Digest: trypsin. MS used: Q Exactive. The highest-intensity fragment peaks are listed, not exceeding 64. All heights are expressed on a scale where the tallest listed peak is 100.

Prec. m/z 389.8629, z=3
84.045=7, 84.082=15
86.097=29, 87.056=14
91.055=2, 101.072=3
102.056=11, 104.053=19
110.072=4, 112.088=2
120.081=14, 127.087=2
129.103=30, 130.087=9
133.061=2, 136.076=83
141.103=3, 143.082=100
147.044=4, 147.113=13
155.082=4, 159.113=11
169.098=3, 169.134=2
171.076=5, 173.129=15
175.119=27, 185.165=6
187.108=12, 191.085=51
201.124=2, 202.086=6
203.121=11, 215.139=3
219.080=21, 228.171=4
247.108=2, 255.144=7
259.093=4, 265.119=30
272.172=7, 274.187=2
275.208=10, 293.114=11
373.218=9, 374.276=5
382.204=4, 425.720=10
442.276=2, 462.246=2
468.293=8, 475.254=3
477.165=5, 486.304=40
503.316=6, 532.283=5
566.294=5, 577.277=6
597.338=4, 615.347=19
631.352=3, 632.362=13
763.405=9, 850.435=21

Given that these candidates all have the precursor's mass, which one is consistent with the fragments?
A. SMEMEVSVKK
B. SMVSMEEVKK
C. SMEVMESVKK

B, peptide SMVSMEEVKK. Looking at matched b and y ions, we get 5 for A, 11 for B and 5 for C.

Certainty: 0.99
Fragment ions: 84.05: E-H2O immonium; 84.08: K-NH3 immonium; 102.06: E immonium; 104.05: M immonium; 129.10: y1-H2O; 130.09: y1-NH3; 147.11: y1; 191.09: a2; 219.08: b2; 275.21: y2; 374.28: y3; 382.20: y6++; 425.72: y7++; 475.25: y8++; 477.17: int. SMEE; 503.32: y4; 632.36: y5; 763.41: y6; 850.44: y7